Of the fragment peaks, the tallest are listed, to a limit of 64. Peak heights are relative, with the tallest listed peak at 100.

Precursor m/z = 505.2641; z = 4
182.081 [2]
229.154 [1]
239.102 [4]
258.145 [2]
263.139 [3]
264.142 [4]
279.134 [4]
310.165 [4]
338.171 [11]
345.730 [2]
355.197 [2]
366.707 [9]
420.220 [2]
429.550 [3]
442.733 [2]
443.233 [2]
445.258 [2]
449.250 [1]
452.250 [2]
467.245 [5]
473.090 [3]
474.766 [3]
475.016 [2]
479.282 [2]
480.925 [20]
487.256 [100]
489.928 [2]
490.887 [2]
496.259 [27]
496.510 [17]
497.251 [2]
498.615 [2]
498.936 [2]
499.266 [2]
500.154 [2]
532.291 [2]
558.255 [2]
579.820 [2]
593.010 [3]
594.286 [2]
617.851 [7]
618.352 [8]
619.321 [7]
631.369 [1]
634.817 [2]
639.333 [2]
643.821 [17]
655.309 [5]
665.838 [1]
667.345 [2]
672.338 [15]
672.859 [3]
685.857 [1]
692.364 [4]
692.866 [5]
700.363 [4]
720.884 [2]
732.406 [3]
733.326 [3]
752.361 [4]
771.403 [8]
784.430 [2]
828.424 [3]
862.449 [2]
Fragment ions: 496.26 (b13(3+)), 643.82 (b11(2+)), 366.71 (y6(2+)), 619.32 (y5), 467.25 (b12(3+)), 700.36 (b12(2+)), 310.17 (y5(2+)), 263.14 (b5-18(2+)), 732.41 (y6), 429.55 (b11(3+)), 532.29 (y4), 594.29 (b10(2+)), 258.15 (b2), 634.82 (b11-18(2+)), 229.15 (y2)
Possible peptides:
* EKGIDRFDEPVLSM(ox)RPL (90%)
PTMs: oxidation on M14
Calculated monoisotopic mass: 2017.0303 Da
Bonds covered: 6 of 16
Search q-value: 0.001
Protein: Photosystem II CP43 reaction center protein (psbC, P10898)
Location: 444-460
Taxon: Chlamydomonas reinhardtii
Precursor neutral mass: 2017.027 Da
Order not shown by the fragments: E1-K2, G3-P10, M14-R15, P16-L17

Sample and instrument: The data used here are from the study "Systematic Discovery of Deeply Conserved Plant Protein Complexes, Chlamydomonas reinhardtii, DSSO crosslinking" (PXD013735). The material is from Chlamydomonas reinhardtii. Experimental condition: run type: fraction series; strain: UTEX 90; material: whole-cell native extract; treatment: DSSO crosslinking (0.5 mM, 1 hour); extract: size exclusion chromatography fraction of native extract; fraction: SEC fraction 6. The proteins underwent chymotrypsin digestion. The peptide ions were fragmented by CID; the mass spectrometer was Orbitrap Fusion Lumos.